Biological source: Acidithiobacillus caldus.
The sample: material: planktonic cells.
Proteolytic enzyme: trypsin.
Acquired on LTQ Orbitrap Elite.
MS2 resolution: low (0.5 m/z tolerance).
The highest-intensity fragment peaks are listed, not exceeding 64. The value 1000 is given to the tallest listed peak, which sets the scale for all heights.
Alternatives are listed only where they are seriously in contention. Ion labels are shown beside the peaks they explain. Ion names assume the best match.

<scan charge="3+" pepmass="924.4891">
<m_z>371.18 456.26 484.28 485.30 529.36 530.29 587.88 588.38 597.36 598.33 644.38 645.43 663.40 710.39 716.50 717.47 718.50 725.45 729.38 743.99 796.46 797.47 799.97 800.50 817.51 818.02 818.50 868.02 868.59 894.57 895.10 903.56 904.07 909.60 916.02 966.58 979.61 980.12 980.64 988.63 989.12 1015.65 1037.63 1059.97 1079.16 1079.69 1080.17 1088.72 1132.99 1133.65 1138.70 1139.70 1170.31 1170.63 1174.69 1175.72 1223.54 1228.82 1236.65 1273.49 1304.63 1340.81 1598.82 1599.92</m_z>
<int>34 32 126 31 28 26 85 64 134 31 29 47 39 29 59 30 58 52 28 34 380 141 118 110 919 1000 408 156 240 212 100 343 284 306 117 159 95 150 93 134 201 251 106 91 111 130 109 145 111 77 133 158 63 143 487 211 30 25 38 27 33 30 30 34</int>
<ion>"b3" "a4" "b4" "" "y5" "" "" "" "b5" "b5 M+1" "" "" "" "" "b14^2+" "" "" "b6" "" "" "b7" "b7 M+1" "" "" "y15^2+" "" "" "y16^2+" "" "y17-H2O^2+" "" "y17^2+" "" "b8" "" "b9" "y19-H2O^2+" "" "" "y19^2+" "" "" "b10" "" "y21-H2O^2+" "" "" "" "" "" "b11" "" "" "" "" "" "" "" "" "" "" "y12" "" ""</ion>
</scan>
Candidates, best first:
1. (pyro)-QMQILQALGATPPVYAHVPMILGPDK	high
Modified residues: cyclisation to pyroglutamate on the N-terminus; Chemical formula: C127H203N31O34S2; Precursor mass error: -3.4 ppm; Stretches of unproven order: Q1-Q3, P12-V14, Y15-I21, L22-K26